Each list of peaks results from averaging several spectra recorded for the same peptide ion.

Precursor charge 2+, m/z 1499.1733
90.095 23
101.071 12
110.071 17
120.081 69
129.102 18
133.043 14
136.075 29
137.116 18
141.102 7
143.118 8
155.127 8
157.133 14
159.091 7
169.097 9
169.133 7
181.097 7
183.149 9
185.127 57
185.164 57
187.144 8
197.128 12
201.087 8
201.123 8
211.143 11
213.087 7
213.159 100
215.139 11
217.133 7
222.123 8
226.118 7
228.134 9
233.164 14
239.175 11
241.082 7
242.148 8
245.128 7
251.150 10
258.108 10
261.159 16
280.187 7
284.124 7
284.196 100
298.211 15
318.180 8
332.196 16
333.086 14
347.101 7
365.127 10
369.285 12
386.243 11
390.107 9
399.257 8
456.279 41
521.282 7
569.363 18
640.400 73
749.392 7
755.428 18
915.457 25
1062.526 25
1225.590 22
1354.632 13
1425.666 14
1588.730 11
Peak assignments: {"213.159": "b2", "284.196": "b3", "915.457": "b9-H2O", "185.164": "a2", "242.148": "ALG internal", "318.180": "LFG internal", "332.196": "ALF internal", "333.086": "C(+57.02)GD internal", "347.101": "C(+57.02)DA internal", "365.127": "FGC(+57.02) internal", "390.107": "GC(+57.02)GD internal", "101.071": "Q immonium", "120.081": "F immonium", "133.043": "C(cam) immonium", "136.075": "Y immonium"}
Ranking:
1. LVALFGC(+57.02)GDQEDYAE(+57.02)YFC(+57.02)DALGTIR(+57.02), probability 15%
2. LVALFGC(+57.02)GDQEDYAEYFC(+57.02)D(+57.02)ALGTIR(+57.02), probability 15%
3. LVALFGC(+57.02)GDQE(+57.02)DYAEYFC(+57.02)DALGTIR(+57.02), probability 10%
4. LVALFGC(+57.02)GDQED(+57.02)YAEYFC(+57.02)DALGTIR(+57.02), probability 10%

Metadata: Organism: Escherichia coli. Fragmentation by HCD.